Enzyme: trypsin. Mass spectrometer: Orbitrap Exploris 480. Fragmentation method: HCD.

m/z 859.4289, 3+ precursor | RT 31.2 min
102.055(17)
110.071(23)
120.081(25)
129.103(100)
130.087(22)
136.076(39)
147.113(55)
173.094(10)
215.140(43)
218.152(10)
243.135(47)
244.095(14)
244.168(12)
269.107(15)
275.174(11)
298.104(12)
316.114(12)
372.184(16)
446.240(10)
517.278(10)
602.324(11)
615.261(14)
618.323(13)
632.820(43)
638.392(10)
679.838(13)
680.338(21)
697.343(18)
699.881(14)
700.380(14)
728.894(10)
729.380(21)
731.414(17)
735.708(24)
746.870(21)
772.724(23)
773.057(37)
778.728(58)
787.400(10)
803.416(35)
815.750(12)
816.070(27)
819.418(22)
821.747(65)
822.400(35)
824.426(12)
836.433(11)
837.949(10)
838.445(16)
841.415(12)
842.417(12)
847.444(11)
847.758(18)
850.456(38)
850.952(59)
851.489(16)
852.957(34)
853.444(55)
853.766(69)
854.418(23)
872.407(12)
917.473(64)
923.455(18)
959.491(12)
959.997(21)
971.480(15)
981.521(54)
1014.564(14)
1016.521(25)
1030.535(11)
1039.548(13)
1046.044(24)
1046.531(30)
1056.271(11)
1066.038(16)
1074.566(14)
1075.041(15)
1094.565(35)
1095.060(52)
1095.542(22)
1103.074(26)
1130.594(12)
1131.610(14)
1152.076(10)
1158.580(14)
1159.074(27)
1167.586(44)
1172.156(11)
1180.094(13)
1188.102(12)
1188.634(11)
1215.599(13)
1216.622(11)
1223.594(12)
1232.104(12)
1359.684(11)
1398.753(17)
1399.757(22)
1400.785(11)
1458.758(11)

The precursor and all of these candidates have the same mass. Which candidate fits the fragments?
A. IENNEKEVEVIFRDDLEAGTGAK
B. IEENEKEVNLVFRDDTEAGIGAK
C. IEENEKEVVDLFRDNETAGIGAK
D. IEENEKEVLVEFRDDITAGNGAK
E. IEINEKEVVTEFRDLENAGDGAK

D = IEENEKEVLVEFRDDITAGNGAK.

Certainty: good, 90%
Assigned peaks:
y1: 147.11
y2: 218.15
y3: 275.17
y5: 446.24
y6: 517.28
y7: 618.32
y8: 731.41
y12(2+): 632.82
y13(2+): 697.34
y14(2+): 746.87
y15(2+): 803.42
y16(2+): 852.96
y17(2+): 917.47
y18(2+): 981.52
y19(2+): 1046.04
y20(2+): 1103.07
y20(3+): 735.71
y21(2+): 1167.59
y21(3+): 778.73
y22(2+): 1232.10
y22(3+): 821.75
b2: 243.14
b3: 372.18
b5: 615.26
b7: 872.41
b8: 971.48
b15(2+): 923.46
b17(2+): 1030.54
b18(2+): 1066.04
b21(2+): 1180.09
b22(2+): 1215.60
y1-H2O: 129.10
y1-NH3: 130.09
y20-NH3(2+): 1094.57
y21-H2O(2+): 1158.58
y21-NH3(2+): 1159.07
y22-NH3(2+): 1223.59
a2: 215.14
precursor-H2O(3+): 853.44
precursor-NH3(3+): 853.77
internal TA: 173.09
internal EN: 244.10
E immonium: 102.06
F immonium: 120.08
y20-NH3(2+) isotope: 1095.06